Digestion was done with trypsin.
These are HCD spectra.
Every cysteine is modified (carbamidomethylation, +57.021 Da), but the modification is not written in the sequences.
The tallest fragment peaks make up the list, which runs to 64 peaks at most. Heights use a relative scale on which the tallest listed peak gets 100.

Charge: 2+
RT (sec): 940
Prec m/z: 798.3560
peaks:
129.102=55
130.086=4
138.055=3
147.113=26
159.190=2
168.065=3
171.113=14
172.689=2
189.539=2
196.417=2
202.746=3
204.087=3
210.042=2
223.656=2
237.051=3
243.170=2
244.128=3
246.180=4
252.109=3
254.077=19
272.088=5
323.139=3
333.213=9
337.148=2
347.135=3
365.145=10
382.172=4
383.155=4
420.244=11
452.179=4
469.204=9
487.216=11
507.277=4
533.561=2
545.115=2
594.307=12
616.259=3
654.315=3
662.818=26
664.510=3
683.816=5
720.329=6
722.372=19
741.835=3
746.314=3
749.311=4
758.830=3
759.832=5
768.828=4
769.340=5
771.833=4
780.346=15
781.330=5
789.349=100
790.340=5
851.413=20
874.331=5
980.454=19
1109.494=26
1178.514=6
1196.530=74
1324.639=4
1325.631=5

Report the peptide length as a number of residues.
14 residues.

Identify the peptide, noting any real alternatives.
1) (ac)-NDKSEEEQSSSSVK	99%

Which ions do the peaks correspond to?
y1-18 at 129.102; y1-17 at 130.086; y1 at 147.113; int(DK) at 244.128; y2 at 246.180; b2-18 at 254.077; b2 at 272.088; y3 at 333.213; b3-18 at 382.172; b3-17 at 383.155; y4 at 420.244; b4-18 at 469.204; b4 at 487.216; y5 at 507.277; y6 at 594.307; b5 at 616.259; y12^2+ at 662.818; y13^2+ at 720.329; y7 at 722.372; precursor-18^2+ at 789.349; y8 at 851.413; y9 at 980.454; y10 at 1109.494; y11-18 at 1178.514; y11 at 1196.530; y12 at 1324.639; y12 13C at 1325.631

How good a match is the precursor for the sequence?
The calculated m/z is 798.3552, so the error is +1.0 ppm.

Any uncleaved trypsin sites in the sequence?
It contains 1, located after K3.

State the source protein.
Heterogeneous nuclear ribonucleoproteins C1/C2 (HNRNPC, P07910), residues 230 to 243.

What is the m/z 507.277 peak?
Assignment for m/z 507.277: y5, i.e. the last 5 residues (SSSVK), charge 1+.